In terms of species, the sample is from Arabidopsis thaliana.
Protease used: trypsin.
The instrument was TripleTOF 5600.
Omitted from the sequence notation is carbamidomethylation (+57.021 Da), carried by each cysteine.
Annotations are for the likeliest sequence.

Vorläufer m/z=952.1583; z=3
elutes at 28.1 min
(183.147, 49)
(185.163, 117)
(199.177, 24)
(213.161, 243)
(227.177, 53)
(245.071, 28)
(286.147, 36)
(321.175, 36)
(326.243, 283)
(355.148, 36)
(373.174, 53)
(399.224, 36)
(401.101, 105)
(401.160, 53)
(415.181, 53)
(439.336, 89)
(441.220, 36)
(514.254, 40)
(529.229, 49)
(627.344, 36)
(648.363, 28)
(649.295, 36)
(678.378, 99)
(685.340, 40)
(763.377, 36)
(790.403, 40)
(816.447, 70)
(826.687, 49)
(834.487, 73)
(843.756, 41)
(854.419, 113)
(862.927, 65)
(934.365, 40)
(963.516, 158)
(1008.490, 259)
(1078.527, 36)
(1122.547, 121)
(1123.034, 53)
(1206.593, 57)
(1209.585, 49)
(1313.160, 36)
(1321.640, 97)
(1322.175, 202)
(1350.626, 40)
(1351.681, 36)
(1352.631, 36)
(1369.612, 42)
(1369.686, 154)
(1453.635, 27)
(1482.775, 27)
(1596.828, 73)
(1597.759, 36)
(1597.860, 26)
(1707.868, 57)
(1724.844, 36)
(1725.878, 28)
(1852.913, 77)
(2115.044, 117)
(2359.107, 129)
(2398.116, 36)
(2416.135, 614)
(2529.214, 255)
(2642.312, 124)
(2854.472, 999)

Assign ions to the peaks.
321.175 y3 +SSK | 678.378 y6 +PFI | 834.487 y7 +R | 963.516 y8 +E | 1206.593 y10 +QD | 1369.686 y11 +Y | 685.340 y11^2+ | 1482.775 y12 +I | 1596.828 y13 +N | 1724.844 y14 +Q | 862.927 y14^2+ | 1852.913 y15 +Q | 1008.490 y16^2+ +Y | 2115.044 y17 +V | 1122.547 y18^2+ +E | 2359.107 y19 +D | 2416.135 y20 +G | 2529.214 y21 +L | 2642.312 y22 +L | 1321.640 y22^2+ | 213.161 b2 +LV | 326.243 b3 +L | 439.336 b4 +L | 1351.681 y11-18 | 1352.631 y11-17 | 790.403 y13-17^2+ | 854.419 y14-17^2+ | 2398.116 y20-18 | 1313.160 y22-17^2+ | 185.163 a2 | 227.177 internal LL | 399.224 internal LLGD | 415.181 internal LGDE

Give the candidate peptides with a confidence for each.
LVLLGDEVYQQNIYQDERPFISSK
Est. probability: 0.99
Other contenders: n/a

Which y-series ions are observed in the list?
y3, y6, y7, y8, y10, y11, y12, y13, y14, y15, y16, y17, y18, y19, y20, y21 and y22.

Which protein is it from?
Glutamate--glyoxylate aminotransferase 1 (GGAT1, Q9LR30), residues 244 to 267; it is shared, with other genes numbering 3.

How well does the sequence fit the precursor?
Since the calculated m/z is 952.1589, the error works out to -0.6 ppm.